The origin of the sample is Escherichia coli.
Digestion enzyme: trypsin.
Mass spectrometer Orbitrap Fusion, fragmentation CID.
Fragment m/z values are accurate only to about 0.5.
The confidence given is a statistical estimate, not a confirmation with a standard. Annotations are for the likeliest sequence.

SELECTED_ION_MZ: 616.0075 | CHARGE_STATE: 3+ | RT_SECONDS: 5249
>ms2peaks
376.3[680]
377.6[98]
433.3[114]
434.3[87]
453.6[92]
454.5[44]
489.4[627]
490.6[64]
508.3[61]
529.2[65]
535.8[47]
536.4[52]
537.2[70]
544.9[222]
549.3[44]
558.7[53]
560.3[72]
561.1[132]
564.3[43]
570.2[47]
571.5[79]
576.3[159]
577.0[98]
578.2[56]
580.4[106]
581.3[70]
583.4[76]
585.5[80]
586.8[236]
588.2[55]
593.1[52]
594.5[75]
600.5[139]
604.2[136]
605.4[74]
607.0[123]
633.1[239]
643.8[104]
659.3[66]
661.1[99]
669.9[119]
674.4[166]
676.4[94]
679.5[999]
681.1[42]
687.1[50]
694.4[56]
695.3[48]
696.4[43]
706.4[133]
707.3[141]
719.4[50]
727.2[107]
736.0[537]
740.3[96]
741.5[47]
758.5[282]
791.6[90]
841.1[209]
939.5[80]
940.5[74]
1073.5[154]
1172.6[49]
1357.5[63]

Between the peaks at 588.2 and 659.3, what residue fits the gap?
The residue matching the gap of 71.1 is alanine (A), residue mass 71.0.

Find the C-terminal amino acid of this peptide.
Lysine (K)

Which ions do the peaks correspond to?
y1 +K[+229.1629] = 376.3, y2 +L = 489.4, y4 +NA = 674.4, y8^2+ = 544.9, y9^2+ +V = 594.5, y11^2+ +EA = 694.4, b5 = 588.2, b6 +A = 659.3, b10 = 1073.5, b10^2+ = 537.2, b11 +V = 1172.6, b11^2+ = 586.8, b12^2+ +N = 643.8, b13 +A = 1357.5, b13^2+ = 679.5, b14^2+ +L = 736.0, b5-H2O = 570.2

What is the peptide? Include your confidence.
ESIEEAVSEVVNALK[+229.1629] 99%

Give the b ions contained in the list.
b5, b6, b10, b11, b12, b13 and b14.

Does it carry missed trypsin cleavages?
It has none.

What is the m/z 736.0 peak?
mz=736.0; ion=b14^2+; description=the first 14 residues (ESIEEAVSEVVNAL), charge 2+

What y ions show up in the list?
y1, y2, y4, y8, y9 and y11.